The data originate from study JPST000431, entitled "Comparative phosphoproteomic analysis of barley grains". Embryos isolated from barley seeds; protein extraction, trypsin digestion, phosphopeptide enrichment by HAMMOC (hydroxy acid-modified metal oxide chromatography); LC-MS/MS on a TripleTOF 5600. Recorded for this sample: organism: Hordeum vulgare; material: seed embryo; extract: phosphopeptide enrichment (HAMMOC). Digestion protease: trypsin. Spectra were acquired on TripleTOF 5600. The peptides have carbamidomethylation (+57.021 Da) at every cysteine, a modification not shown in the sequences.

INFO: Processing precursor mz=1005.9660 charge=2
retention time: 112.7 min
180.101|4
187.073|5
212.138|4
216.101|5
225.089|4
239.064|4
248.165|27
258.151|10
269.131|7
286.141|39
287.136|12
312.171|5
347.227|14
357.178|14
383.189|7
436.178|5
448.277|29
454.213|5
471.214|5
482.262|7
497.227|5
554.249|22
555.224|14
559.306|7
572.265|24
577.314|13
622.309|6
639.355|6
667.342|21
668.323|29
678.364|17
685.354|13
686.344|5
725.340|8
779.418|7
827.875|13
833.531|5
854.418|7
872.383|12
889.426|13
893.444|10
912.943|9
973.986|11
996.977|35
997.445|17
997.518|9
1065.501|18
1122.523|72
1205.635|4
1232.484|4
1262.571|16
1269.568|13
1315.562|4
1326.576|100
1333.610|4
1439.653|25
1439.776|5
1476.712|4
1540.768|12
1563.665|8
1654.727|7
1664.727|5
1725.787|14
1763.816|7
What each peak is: 248.165 is y2 +TK, 347.227 is y3 +V, 448.277 is y4 +T, 577.314 is y5 +E, 678.364 is y6 +T, 779.418 is y7 +T, 893.444 is y8 +N, 1065.501 is y10 +GD, 1122.523 is y11 +G, 1269.568 is y12 +M[Oxidation], 1326.576 is y13 +G, 1439.653 is y14 +L, 1654.727 is y16 +NT, 827.875 is y16++, 1725.787 is y17 +A, 912.943 is y18++ +V, 187.073 is b2 +DA, 286.141 is b3 +V, 357.178 is b4 +A, 471.214 is b5 +N, 572.265 is b6 +T, 685.354 is b7 +L, 889.426 is b9 +GM[Oxidation], 1563.665 is b16, 1664.727 is b17 +T, 559.306 is y5-H2O, 1476.712 is y15-CH4SO, 554.249 is b6-H2O, 667.342 is b7-H2O, 668.323 is b7-NH3, 725.340 is b8-NH3, 872.383 is b9-NH3, 1315.562 is b14-H2O, 996.977 is parent-H2O++, 997.445 is parent-NH3++, 287.136 is ANT internal
Match: DAVANTLGM[Oxidation]GGDNTTETVTK (prob. 99%)
Theoretical neutral mass: 2009.9212 Da
Error: -1.8 ppm
Matched intensity: 79%
Backbone bonds with an ion: 16 of 19
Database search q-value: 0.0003
Precursor neutral mass: 2009.917 Da